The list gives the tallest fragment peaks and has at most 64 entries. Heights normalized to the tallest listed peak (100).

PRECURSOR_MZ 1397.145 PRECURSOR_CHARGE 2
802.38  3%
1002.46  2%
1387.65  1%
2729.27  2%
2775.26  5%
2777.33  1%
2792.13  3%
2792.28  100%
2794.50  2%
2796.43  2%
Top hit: NMVTGAAQMDGAILVC[Carbamidomethyl]AATDGPM[Oxidation]PQTR selected as M+1 35% / NMVTGAAQ[Deamidated]MDGAILVC[Carbamidomethyl]AATDGPM[Oxidation]PQTR 10% / something unlisted 55%
The extra dalton could be deamidation or an isotope peak.
Measured neutral mass: 2792.275 Da (M+1 peak)
Ions assigned (best match): y7 (802.38); prec-H2O 2+ (1387.65); prec (2792.28)

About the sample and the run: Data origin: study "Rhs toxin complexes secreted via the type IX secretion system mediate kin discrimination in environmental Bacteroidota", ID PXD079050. Species: Chryseobacterium nematophagum. The sample: material: culture supernatant (secreted proteins); time: overnight culture; extract: TCA precipitation. The digest was prepared with trypsin. Measurements were performed with timsTOF HT as the instrument.